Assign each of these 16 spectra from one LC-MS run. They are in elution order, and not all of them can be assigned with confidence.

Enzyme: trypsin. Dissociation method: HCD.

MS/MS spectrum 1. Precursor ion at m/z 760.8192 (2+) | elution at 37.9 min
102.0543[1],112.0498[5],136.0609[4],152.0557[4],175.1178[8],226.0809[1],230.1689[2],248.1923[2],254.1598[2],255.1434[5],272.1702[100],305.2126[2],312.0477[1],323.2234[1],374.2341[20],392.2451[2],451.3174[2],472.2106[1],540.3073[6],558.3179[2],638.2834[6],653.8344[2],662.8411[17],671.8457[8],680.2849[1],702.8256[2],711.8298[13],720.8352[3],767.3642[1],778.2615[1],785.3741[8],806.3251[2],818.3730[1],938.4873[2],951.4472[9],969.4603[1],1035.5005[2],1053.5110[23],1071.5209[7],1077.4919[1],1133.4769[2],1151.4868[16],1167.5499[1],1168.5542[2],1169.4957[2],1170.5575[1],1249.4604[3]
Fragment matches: y(1) (175.1178), y(2) (272.1702), y(7) (785.3741), b(1) (472.2106), b(8) (1249.4604), y(2)-H2O (254.1598), y(2)-NH3 (255.1434), y(7)-H2O (767.3642), y(9)-H3PO4 (951.4472), b(3)-H3PO4 (638.2834), b(8)-H3PO4 (1151.4868), precursor-H3PO4++ (711.8298), imm. E (102.0543), tag ion (305.2126)
Candidate peptides:
1. (+304.21)-S(+79.97)PS(+79.97)PTAEDPR	leaning

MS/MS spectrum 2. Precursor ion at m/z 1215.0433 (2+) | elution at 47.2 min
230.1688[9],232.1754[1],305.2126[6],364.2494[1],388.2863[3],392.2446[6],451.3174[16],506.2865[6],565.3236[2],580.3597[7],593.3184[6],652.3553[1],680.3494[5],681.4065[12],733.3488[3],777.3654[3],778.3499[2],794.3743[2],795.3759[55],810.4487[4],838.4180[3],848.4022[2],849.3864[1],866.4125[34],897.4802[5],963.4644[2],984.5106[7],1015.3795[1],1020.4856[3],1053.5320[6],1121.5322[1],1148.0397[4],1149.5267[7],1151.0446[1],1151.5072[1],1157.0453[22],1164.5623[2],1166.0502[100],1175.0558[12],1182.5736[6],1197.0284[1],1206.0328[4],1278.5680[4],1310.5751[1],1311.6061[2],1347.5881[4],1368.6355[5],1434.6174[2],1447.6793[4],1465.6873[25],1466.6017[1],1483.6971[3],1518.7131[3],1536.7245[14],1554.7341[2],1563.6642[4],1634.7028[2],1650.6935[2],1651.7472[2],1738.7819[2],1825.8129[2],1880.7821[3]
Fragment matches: y(1) (451.3174), y(2) (580.3597), y(3) (681.4065), y(4) (810.4487), y(5) (897.4802), y(6) (984.5106), y(7) (1151.5072), y(10) (1466.6017), y(11) (1563.6642), y(12) (1634.7028), b(1) (392.2446), b(2) (506.2865), b(3) (593.3184), b(4) (680.3494), b(5) (795.3759), b(6) (866.4125), b(7) (963.4644), b(8) (1020.4856), b(9) (1149.5267), b(10) (1278.5680), y(7)-H3PO4 (1053.5320), y(8)-H3PO4 (1182.5736), y(9)-H3PO4 (1311.6061), y(10)-H3PO4 (1368.6355), y(11)-H3PO4 (1465.6873), y(11)-H3PO4++ (733.3488), y(12)-H3PO4 (1536.7245), y(13)-H3PO4 (1651.7472), y(14)-H3PO4 (1738.7819), y(15)-H3PO4 (1825.8129), b(5)-H2O (777.3654), b(5)-NH3 (778.3499), b(6)-H2O (848.4022), b(6)-NH3 (849.3864), b(11)-H3PO4 (1347.5881), b(12)-H3PO4 (1434.6174), b(14)-H3PO4 (1650.6935), b(16)-H3PO4 (1880.7821), a(1) (364.2494), a(3) (565.3236), a(4) (652.3553), a(6) (838.4180), a(9) (1121.5322), precursor-H3PO4++ (1166.0502), precursor-H2O++ (1206.0328), tag ion (305.2126)
Candidate peptides:
1. (+304.21)-SNSSDAPGEES(+79.97)SSETEK(+304.21)	confident
Elemental formula: C82[13C]14H156N21[15N]4O45P

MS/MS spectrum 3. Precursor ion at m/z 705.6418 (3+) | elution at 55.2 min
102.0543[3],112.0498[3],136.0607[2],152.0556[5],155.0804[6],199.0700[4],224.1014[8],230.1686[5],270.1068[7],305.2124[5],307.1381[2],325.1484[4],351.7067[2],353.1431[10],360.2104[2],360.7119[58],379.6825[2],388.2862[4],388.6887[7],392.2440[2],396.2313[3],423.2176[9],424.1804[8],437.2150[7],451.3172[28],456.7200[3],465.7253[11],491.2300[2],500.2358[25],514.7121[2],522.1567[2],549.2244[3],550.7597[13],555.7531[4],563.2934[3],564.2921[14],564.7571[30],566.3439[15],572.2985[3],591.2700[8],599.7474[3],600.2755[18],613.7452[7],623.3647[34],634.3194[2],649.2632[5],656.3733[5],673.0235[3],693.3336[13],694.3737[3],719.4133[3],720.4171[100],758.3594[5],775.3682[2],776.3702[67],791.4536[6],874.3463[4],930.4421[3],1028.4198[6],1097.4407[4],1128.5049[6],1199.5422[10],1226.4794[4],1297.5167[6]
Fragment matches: y(1) (451.3172), y(2) (566.3439), y(3) (623.3647), y(4) (720.4171), y(4)++ (360.7119), y(5) (791.4536), y(5)++ (396.2313), b(1) (392.2440), b(3) (564.2921), b(4) (693.3336), b(5) (874.3463), b(7) (1028.4198), y(4)-H2O++ (351.7067), y(9)-H3PO4++ (572.2985), b(5)-H3PO4 (776.3702), b(7)-H3PO4 (930.4421), b(8)-H3PO4 (1097.4407), b(9)-H3PO4 (1226.4794), b(10)-H3PO4 (1297.5167), int PG (155.0804), int PGD (270.1068), int PGS(+79.97)EA (522.1567), imm. E (102.0543), tag ion (305.2124)
Candidate peptides:
1. (+304.21)-SGDET(+79.97)PGS(+79.97)EAPGDK(+304.21)	confident
Elemental formula: C69[13C]14H135N17[15N]4O38P2

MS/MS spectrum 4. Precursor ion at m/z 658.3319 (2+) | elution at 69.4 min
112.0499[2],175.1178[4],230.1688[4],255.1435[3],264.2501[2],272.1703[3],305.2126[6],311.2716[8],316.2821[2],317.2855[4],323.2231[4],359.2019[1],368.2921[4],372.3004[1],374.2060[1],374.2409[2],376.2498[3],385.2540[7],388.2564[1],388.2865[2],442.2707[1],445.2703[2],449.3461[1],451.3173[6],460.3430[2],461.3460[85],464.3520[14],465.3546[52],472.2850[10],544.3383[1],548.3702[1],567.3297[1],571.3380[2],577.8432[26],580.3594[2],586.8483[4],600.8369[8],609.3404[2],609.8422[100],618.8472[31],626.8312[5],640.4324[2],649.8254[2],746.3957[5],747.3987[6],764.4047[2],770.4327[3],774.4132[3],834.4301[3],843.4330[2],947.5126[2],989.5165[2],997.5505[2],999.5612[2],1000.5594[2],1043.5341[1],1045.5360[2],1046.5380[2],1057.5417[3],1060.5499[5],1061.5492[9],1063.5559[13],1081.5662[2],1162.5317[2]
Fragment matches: y(1) (175.1178), y(2) (272.1703), y(3) (359.2019), y(4) (472.2850), b(1) (376.2498), y(2)-NH3 (255.1435), b(2)-H3PO4 (445.2703), b(3)-H3PO4 (544.3383), b(5)-H3PO4 (746.3957), precursor-H3PO4++ (609.3404), tag ion (305.2126)
Candidate peptides:
1. (+304.21)-AS(+79.97)VSDLSPR	tentative
2. (+304.21)-ASVS(+79.97)DLSPR	doubtful
The doubt is over which residue is modified.

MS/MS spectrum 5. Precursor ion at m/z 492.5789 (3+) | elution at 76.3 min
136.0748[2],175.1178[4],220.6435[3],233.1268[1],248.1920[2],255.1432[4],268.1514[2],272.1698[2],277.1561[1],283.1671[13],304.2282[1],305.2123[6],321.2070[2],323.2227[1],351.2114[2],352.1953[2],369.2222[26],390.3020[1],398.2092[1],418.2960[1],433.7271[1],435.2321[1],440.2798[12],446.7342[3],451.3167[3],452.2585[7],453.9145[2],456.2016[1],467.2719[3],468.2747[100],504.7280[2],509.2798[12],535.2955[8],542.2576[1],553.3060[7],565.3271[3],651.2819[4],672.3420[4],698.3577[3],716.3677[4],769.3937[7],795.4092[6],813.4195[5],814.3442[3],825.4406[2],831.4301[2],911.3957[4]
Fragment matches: y(1) (175.1178), y(2) (272.1698), y(3) (369.2222), y(5) (651.2819), y(6) (814.3442), y(7) (911.3957), y(7)++ (456.2016), y(8)++ (504.7280), b(1) (468.2747), b(2) (565.3271), b(4) (825.4406), y(2)-NH3 (255.1432), y(3)-H2O (351.2114), y(3)-NH3 (352.1953), y(4)-H3PO4 (452.2585), y(5)-H3PO4 (553.3060), y(5)-H3PO4++ (277.1561), y(6)-H3PO4 (716.3677), y(7)-H3PO4 (813.4195), a(1) (440.2798), imm. Y (136.0748), tag ion (305.2123)
Candidate peptides:
1. (+304.21)-YPPYTT(+79.97)PPR	fairly confident
Elemental formula: C60[13C]7H100N13[15N]2O20P

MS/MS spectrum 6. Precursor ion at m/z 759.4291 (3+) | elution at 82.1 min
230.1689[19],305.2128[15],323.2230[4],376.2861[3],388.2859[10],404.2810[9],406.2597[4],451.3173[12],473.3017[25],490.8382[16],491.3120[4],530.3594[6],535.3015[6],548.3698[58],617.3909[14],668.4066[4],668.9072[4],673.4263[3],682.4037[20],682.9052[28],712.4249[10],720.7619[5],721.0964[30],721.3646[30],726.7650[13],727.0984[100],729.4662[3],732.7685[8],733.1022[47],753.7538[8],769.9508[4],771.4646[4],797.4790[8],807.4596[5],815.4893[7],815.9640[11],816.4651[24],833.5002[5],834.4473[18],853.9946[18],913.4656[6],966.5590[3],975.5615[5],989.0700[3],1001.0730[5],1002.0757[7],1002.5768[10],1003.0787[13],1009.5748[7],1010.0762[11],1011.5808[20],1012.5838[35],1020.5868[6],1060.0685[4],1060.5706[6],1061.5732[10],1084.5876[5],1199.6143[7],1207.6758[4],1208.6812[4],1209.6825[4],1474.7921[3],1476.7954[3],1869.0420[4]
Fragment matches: y(1) (451.3173), y(2) (548.3698), y(5) (913.4656), b(1) (406.2597), b(2) (535.3015), b(4) (721.3646), b(5) (834.4473), b(7)++ (682.4037), y(2)-H2O (530.3594), y(3)-H3PO4 (617.3909), y(5)-H3PO4 (815.4893), y(8)-H3PO4++ (729.4662), b(10)-H3PO4++ (815.9640), precursor-H3PO4+++ (726.7650), precursor-NH3+++ (753.7538), tag ion (305.2128), b(7)++ M+1 (682.9052)
Candidate peptides:
1. (+304.21)-TEADLPK(+304.21)PTS(+79.97)PK(+304.21)	confident
Elemental formula: C80[13C]21H170N17[15N]6O32P

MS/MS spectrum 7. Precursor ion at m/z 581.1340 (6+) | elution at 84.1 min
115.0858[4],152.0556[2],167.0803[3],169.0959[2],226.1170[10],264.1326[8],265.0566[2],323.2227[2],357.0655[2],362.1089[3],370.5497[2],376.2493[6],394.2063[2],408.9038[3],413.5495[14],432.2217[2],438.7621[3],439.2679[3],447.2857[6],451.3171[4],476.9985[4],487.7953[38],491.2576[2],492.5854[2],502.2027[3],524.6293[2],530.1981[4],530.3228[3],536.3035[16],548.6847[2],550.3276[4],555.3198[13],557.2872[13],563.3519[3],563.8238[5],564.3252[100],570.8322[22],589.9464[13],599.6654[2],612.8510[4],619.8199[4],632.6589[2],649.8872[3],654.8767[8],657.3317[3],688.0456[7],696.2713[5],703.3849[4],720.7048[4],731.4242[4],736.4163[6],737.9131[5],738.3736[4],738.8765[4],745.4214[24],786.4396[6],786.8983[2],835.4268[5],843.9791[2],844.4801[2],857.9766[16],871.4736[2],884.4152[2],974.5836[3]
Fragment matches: y(8)++ (439.2679), y(9) (974.5836), y(9)++ (487.7953), y(11)++ (619.8199), y(11)+++ (413.5495), y(16)++ (884.4152), y(16)+++ (589.9464), b(1) (376.2493), b(2) (447.2857), b(6)++ (438.7621), b(9)++ (564.3252), b(10)++ (612.8510), b(13)++ (745.4214), b(15)++ (857.9766), y(11)-H3PO4++ (570.8322), y(13)-H3PO4++ (654.8767), y(14)-H3PO4++ (738.3736), y(15)-H3PO4++ (786.8983), y(16)-H3PO4++ (835.4268), b(3)-H2O (530.3228), b(9)-H2O++ (555.3198), b(13)-H2O++ (736.4163), int PA (169.0959), int PQ (226.1170), int PS(+79.97) (265.0566), int PPS(+79.97) (362.1089), int PAPQ (394.2063), int PPAPQ (491.2576), int PPS(+79.97)PA (530.1981), y(14)-H3PO4++ M+1 (738.8765)
Candidate peptides:
1. (+304.21)-AATATRPPGPPPAPQPPS(+79.97)PAPS(+79.97)PPPRPALAR	fairly confident
Elemental formula: C144[13C]7H244N42[15N]2O46P2

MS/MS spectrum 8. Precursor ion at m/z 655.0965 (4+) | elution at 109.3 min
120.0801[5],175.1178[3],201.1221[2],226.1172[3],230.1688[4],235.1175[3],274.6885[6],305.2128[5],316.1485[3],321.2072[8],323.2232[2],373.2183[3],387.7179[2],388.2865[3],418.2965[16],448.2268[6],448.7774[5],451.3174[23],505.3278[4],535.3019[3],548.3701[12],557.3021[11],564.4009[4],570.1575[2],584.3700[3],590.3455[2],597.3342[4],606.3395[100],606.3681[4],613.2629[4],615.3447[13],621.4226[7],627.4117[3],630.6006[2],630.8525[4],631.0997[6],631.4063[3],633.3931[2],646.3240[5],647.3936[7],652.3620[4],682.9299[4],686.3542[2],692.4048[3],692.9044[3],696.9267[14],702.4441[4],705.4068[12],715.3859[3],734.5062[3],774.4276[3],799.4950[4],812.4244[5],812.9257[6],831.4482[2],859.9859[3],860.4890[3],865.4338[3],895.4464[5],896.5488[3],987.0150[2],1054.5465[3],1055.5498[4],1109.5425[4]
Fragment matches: y(1) (175.1178), y(3) (373.2183), y(5) (557.3021), y(10)++ (613.2629), b(9)++ (647.3936), b(10)++ (696.9267), b(13)++ (859.9859), precursor-H3PO4++++ (630.6006), tag ion (305.2128), precursor-H3PO4++++ M+1 (630.8525), precursor-H3PO4++++ M+2 (631.0997), b(13)++ M+1 (860.4890)
Candidate peptides:
1. (+304.21)-TLEPVRPPVVPNDY(+79.97)VPSPTR	tentative

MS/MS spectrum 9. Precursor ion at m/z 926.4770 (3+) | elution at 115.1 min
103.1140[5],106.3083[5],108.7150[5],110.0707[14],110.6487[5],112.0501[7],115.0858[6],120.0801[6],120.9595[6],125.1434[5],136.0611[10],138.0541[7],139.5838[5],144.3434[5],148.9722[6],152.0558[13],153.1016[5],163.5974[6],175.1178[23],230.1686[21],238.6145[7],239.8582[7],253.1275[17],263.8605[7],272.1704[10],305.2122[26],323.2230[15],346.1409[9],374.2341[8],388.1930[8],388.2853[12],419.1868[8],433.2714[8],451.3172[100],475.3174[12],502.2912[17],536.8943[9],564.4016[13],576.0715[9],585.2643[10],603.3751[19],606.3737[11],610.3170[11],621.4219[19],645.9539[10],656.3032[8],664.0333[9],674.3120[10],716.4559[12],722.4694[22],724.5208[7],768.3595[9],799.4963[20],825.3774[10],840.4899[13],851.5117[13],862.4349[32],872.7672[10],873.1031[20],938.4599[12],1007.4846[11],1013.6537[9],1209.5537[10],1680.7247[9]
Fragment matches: y(1) (451.3172), y(2) (564.4016), y(3) (621.4219), y(4) (722.4694), y(5) (851.5117), b(1) (433.2714), b(4) (768.3595), b(5) (825.3774), b(6) (938.4599), b(2)-H3PO4 (502.2912), b(6)-H3PO4 (840.4899), b(7)-H2O (1007.4846), tag ion (305.2122)
Candidate peptides:
1. (+304.21)-QS(+79.97)PAGISLGSDISGNSAETGLK(+304.21)	fairly confident
Elemental formula: C102[13C]14H196N27[15N]4O44P

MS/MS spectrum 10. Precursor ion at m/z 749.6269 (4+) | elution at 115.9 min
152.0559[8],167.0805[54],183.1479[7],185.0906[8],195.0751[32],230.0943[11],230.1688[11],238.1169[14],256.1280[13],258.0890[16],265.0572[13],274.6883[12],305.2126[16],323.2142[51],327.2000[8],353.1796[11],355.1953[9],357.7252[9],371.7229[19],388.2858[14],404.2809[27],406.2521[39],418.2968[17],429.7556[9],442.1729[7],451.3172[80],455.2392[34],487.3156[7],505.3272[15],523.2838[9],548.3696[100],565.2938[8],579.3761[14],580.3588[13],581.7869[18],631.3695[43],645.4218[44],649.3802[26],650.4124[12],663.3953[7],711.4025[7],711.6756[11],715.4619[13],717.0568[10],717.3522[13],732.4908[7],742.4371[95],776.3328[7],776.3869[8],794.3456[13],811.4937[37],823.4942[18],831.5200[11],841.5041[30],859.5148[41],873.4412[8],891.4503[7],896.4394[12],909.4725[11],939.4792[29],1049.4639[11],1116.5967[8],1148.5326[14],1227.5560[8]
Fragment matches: y(1) (451.3172), y(2) (548.3696), y(2)++ (274.6883), y(3) (645.4218), y(3)++ (323.2142), y(5) (909.4725), y(5)++ (455.2392), b(1) (404.2809), b(4) (649.3802), b(6) (859.5148), b(8) (1116.5967), y(4)-H3PO4++ (357.7252), y(5)-H3PO4 (811.4937), y(5)-H3PO4++ (406.2521), b(4)-H2O (631.3695), b(6)-H2O (841.5041), a(6) (831.5200), int PS-H2O (167.0805), int PS (185.0906), int PC(+57.02)-CO (230.0943), int SAP-H2O (238.1169), int SAP (256.1280), int PC(+57.02) (258.0890), int PS(+79.97) (265.0572), int PSPA (353.1796), int PSAV (355.1953), int PAPSAV (523.2838), tag ion (305.2126)
Candidate peptides:
1. (+304.21)-VSSAPIPC(+57.02)PS(+79.97)PSPAPSAVPS(+79.97)PPK(+304.21)	tentative
2. (+304.21)-VSSAPIPC(+57.02)PSPS(+79.97)PAPSAVPS(+79.97)PPK(+304.21)	doubtful
3. (+304.21)-VSSAPIPC(+57.02)PSPSPAPS(+79.97)AVPS(+79.97)PPK(+304.21)	doubtful
The doubt is over which residue is modified.

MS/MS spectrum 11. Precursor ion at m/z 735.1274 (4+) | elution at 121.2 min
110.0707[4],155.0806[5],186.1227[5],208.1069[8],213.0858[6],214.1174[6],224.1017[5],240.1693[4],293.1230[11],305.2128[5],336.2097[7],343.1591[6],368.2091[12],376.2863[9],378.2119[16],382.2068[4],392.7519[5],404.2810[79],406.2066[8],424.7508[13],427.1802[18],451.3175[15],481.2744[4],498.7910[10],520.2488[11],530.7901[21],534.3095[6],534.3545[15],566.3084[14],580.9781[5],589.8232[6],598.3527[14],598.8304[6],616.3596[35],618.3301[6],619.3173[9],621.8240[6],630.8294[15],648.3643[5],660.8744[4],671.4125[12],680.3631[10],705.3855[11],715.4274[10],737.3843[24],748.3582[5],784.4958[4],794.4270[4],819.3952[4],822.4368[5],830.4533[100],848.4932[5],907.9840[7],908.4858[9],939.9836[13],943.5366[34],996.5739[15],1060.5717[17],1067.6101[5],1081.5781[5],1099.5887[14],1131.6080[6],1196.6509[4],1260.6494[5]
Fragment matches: y(1) (451.3175), y(2) (598.3527), y(3)++ (368.2091), y(4) (848.4932), y(4)++ (424.7508), y(6) (1060.5717), y(6)++ (530.7901), y(7) (1131.6080), y(7)++ (566.3084), y(8) (1260.6494), y(8)++ (630.8294), y(9)++ (680.3631), y(10)++ (737.3843), y(12)++ (822.4368), y(13)+++ (580.9781), b(1) (404.2810), b(3) (616.3596), b(4) (715.4274), b(5) (830.4533), b(6) (943.5366), y(2)-CH4SO (534.3545), y(3)-CH4SO (671.4125), y(3)-CH4SO++ (336.2097), y(4)-CH4SO (784.4958), y(4)-CH4SO++ (392.7519), y(6)-CH4SO (996.5739), y(6)-CH4SO++ (498.7910), y(7)-CH4SO (1067.6101), y(7)-CH4SO++ (534.3095), y(8)-CH4SO++ (598.8304), y(8)-H2O++ (621.8240), y(9)-CH4SO++ (648.3643), y(10)-CH4SO++ (705.3855), b(8)-H3PO4 (1099.5887), b(9)-H3PO4 (1196.6509), a(1) (376.2863), int PG (155.0806), int NV-CO (186.1227), int PD (213.0858), int NV (214.1174), int NVE (343.1591), int PGIN (382.2068), int PDVD (427.1802), int PGINV (481.2744), imm. H (110.0707), tag ion (305.2128)
Candidate peptides:
1. (+304.21)-VPDVDISS(+79.97)PGINVEAPDIHM(+15.99)K(+304.21)	leaning
2. (+304.21)-VPDVDIS(+79.97)SPGINVEAPDIHM(+15.99)K(+304.21)	doubtful
The doubt is over which residue is modified.

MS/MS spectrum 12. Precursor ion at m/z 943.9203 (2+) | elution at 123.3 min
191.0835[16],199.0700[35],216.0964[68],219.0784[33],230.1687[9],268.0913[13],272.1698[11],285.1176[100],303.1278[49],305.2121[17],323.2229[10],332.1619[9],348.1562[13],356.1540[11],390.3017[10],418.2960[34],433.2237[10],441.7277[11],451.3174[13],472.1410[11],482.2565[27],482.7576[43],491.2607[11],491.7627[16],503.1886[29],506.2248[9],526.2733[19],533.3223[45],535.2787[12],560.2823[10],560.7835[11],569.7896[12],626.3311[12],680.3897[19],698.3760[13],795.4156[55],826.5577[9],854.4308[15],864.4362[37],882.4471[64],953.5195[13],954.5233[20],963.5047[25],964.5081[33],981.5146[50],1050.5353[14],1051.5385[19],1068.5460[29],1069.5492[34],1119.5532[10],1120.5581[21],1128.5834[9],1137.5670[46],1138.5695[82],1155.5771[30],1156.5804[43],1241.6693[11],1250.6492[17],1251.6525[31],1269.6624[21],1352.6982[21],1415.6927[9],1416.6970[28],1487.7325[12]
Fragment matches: y(4) (472.1410), b(1) (418.2960), b(2) (533.3223), b(3) (680.3897), b(4) (795.4156), b(5) (882.4471), b(6) (981.5146), b(7) (1068.5460), b(8) (1155.5771), b(10) (1415.6927), y(2)-H3PO4 (216.0964), y(3)-H3PO4 (303.1278), b(5)-H2O (864.4362), b(6)-H2O (963.5047), b(7)-H2O (1050.5353), b(8)-H2O (1137.5670), b(9)-H2O (1250.6492), a(1) (390.3017), a(6) (953.5195), int IM(+15.99)A (332.1619), int SIM(+15.99) (348.1562), tag ion (305.2121), b(7) M+1 (1069.5492)
Candidate peptides:
1. (+304.21)-IDFDSVSSIM(+15.99)ASS(+79.97)Q	fairly confident
Elemental formula: C70[13C]7H125N16[15N]2O32PS

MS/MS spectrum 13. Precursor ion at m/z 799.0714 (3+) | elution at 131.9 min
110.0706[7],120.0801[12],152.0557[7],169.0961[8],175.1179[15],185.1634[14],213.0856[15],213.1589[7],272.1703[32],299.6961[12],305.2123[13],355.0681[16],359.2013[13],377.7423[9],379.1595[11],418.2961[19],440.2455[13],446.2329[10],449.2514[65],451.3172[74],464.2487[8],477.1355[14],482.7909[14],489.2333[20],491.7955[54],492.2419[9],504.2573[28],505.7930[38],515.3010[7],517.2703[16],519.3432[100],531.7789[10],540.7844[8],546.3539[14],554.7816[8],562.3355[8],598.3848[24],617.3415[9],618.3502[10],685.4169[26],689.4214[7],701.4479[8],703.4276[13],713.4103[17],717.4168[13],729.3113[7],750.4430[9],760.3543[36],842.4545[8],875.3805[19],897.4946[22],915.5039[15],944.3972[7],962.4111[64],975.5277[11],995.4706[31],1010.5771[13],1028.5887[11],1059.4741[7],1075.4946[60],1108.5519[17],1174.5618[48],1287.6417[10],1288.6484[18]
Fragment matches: y(1) (175.1179), y(2) (272.1703), y(3) (359.2013), y(4) (446.2329), y(5) (517.2703), y(7) (760.3543), y(8) (875.3805), y(9) (962.4111), y(10) (1075.4946), y(11) (1174.5618), y(12) (1287.6417), b(1) (418.2961), b(2) (519.3432), b(6) (995.4706), b(7) (1108.5519), y(9)-H2O (944.3972), b(3)-H2O (598.3848), b(4)-H3PO4 (685.4169), b(6)-H3PO4 (897.4946), b(7)-H3PO4 (1010.5771), int IV-CO (185.1634), int PD (213.0856), int IV (213.1589), int PS(+79.97)PD (477.1355), tag ion (305.2123)
Candidate peptides:
1. (+304.21)-LTPS(+79.97)PDIIVLSDNEASSPR	fairly confident
Elemental formula: C94[13C]7H169N24[15N]2O38P

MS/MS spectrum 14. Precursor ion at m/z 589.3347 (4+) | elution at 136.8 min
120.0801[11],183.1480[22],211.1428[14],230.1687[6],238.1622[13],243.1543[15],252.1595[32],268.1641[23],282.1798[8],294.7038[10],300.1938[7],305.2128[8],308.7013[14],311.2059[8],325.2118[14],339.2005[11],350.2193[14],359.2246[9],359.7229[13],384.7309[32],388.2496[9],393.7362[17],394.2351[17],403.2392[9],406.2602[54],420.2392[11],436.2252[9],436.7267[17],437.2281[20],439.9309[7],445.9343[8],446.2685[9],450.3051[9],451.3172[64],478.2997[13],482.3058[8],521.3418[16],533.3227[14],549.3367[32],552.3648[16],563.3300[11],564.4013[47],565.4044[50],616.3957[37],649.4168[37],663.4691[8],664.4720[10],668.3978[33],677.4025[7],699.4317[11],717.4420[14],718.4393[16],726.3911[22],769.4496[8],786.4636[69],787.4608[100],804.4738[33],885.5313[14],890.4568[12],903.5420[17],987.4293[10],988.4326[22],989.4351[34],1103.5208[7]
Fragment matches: y(1) (451.3172), y(2) (552.3648), y(3) (649.4168), y(3)++ (325.2118), y(11)++ (726.3911), b(1) (406.2602), b(3) (616.3957), b(4) (717.4420), b(5) (804.4738), b(6) (903.5420), y(4)-H3PO4 (718.4393), y(4)-H3PO4++ (359.7229), y(5)-H3PO4++ (403.2392), y(11)-H3PO4++ (677.4025), b(4)-H2O (699.4317), b(5)-H2O (786.4636), b(6)-H2O (885.5313), int PLG (268.1641), int PLA (282.1798), int GPLA (339.2005), int PLGPL (478.2997), int PLGPLA (549.3367), tag ion (305.2128)
Candidate peptides:
1. (+304.21)-TPITSVPLGPLASS(+79.97)PTK(+304.21)	confident
Elemental formula: C91[13C]14H179N20[15N]4O33P

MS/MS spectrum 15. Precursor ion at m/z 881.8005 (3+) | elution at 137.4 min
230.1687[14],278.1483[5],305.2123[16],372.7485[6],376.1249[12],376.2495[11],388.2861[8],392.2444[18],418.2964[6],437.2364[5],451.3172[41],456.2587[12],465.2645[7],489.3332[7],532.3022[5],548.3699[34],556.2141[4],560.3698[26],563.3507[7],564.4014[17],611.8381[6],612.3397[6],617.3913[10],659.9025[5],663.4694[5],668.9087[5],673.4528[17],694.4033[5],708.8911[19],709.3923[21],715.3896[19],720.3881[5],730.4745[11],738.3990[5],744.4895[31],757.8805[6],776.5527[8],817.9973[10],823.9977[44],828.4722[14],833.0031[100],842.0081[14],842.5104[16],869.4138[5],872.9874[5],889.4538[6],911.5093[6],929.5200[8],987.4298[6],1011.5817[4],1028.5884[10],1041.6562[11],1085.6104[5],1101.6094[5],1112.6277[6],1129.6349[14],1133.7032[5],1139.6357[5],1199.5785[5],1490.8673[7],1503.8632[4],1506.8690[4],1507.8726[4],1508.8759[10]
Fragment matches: y(1) (451.3172), y(2) (548.3699), y(7) (1139.6357), y(10)++ (757.8805), b(1) (392.2444), b(4) (715.3896), b(5) (828.4722), b(6) (929.5200), b(7) (1028.5884), b(8) (1129.6349), y(3)-H3PO4 (617.3913), y(4)-H3PO4 (730.4745), y(7)-H3PO4 (1041.6562), y(8)-H3PO4++ (611.8381), y(10)-H3PO4++ (708.8911), b(6)-H2O (911.5093), int PPT(+79.97) (376.1249), int PPEI (437.2364), tag ion (305.2123), y(8)-H3PO4++ M+1 (612.3397), y(10)-H3PO4++ M+1 (709.3923)
Candidate peptides:
1. (+304.21)-SPPEITVTPPT(+79.97)PTLLS(+79.97)PK(+304.21)	confident
Elemental formula: C102[13C]14H195N21[15N]4O39P2

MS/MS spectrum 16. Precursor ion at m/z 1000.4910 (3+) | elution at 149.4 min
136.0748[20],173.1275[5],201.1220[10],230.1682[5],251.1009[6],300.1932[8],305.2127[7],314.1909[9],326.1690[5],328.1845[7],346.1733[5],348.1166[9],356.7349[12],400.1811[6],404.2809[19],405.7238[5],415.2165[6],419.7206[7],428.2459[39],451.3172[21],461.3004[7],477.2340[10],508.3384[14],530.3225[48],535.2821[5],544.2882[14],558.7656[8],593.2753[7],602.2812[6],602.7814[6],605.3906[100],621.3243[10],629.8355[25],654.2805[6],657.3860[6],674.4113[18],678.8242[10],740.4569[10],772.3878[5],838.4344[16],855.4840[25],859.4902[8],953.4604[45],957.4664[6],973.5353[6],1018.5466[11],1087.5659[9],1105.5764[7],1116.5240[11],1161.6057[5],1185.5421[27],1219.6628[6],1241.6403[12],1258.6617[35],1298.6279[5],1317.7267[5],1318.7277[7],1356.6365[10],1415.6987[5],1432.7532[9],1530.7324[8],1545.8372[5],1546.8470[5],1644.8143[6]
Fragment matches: y(1) (451.3172), y(2) (508.3384), y(3) (605.3906), y(4) (772.3878), y(6) (957.4664), y(10) (1356.6365), y(10)++ (678.8242), b(1) (404.2809), b(2) (461.3004), b(5) (838.4344), b(6) (953.4604), b(7) (1116.5240), b(10) (1415.6987), b(11) (1530.7324), y(4)-H3PO4 (674.4113), y(6)-H3PO4 (859.4902), y(7)-H3PO4 (973.5353), y(9)-H3PO4 (1161.6057), y(10)-H3PO4 (1258.6617), y(10)-H3PO4++ (629.8355), b(3)-H3PO4 (530.3225), b(5)-H3PO4 (740.4569), b(6)-H3PO4 (855.4840), b(7)-H3PO4 (1018.5466), b(8)-H3PO4 (1105.5764), b(8)-H2O (1185.5421), b(9)-H2O (1298.6279), b(10)-H3PO4 (1317.7267), b(11)-H3PO4 (1432.7532), b(12)-H3PO4 (1545.8372), int SL-CO (173.1275), int SL (201.1220), int YS (251.1009), int PLD (326.1690), int LVD (328.1845), int PSTN (400.1811), int SLVD (415.2165), imm. Y (136.0748), tag ion (305.2127), b(10)-H3PO4 M+1 (1318.7277), b(12)-H3PO4 M+1 (1546.8470)
Candidate peptides:
1. (+304.21)-VGS(+79.97)PLDYSLVDLPSTNGQS(+79.97)PGK(+304.21)	confident
Elemental formula: C113[13C]14H207N27[15N]4O47P2